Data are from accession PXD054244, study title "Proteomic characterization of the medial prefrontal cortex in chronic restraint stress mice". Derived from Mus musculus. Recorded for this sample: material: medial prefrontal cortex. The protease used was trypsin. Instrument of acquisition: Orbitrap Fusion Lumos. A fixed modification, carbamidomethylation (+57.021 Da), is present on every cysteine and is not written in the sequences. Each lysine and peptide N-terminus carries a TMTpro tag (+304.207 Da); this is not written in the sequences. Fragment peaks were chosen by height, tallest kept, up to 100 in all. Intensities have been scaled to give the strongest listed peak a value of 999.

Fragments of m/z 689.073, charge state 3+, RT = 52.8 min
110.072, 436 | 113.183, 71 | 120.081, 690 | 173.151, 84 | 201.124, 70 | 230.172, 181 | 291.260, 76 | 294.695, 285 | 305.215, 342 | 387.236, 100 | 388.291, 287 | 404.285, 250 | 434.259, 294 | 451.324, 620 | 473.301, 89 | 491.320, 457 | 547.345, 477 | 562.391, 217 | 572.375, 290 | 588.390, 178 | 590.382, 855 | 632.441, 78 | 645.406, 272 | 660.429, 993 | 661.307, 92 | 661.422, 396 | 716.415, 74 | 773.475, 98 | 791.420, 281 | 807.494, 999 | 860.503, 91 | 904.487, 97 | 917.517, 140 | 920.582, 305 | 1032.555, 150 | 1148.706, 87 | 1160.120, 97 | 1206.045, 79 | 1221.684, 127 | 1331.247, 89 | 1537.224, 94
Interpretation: ELLFLLDGSGAGHK
How sure: confident
Modifications: only the fixed ones
Calculated monoisotopic mass: 2064.1865 Da
Intensity explained: 60%
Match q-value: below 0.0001
Source protein: von Willebrand factor A domain-containing protein 5B2 (Vwa5b2, Q3UR50)
Position in protein: 354-367
Taxon: Mus musculus
Measured neutral mass: 2064.197 Da
Order taken from the database: G10-A11
What each peak is: 110.072 is H immonium | 120.081 is F immonium | 294.695 is y2^2 | 305.215 is whole tag | 387.236 is y5^2 | 434.259 is b1 | 451.324 is y1 | 547.345 is b2 | 588.390 is y2 | 632.441 is a3 | 645.406 is y3 | 660.429 is b3 | 773.475 is y5 | 807.494 is b4 | 860.503 is y6 | 917.517 is y7 | 920.582 is b5 | 1032.555 is y8 | 1148.706 is b7